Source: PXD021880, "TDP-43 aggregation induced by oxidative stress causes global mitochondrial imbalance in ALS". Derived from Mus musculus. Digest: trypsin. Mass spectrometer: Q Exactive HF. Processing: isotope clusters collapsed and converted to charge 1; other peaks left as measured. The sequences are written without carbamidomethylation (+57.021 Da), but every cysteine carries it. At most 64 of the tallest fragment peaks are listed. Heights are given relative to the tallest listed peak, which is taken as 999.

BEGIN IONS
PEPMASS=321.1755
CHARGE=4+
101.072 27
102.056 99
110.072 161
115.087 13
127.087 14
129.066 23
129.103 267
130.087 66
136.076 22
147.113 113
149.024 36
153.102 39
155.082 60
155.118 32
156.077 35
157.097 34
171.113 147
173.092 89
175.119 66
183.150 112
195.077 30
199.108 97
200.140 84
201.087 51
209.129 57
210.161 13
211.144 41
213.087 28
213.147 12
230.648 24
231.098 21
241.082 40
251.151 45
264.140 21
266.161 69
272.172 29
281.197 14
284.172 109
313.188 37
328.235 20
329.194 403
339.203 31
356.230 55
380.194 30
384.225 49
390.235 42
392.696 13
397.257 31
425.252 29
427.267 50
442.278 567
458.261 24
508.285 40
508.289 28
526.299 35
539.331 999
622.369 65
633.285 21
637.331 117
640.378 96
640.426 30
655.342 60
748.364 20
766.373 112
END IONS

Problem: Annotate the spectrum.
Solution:
147.113,y(1)
284.172,y(2)
397.257,y(3)
526.299,y(4)
655.342,y(5)
392.696,y(6)²⁺
200.140,b(2)
356.230,b(4)
427.267,b(5)
129.103,y(1)-H2O
130.087,y(1)-NH3
266.161,y(2)-H2O
508.289,y(4)-H2O
637.331,y(5)-H2O
766.373,y(6)-H2O
281.197,b(3)-H2O
339.203,b(4)-NH3
328.235,a(4)
380.194,int ELH
102.056,imm E
110.072,imm H

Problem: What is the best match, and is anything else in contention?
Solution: AKVGAAEEELHK - 99%

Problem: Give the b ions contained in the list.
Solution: b2, b4 and b5.

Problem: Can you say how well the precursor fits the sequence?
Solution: The m/z calculates to 321.1754, so the error is +0.3 ppm.

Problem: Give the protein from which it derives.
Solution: Ribosome-binding protein 1 (Rrbp1, Q99PL5), residues 1357 to 1368.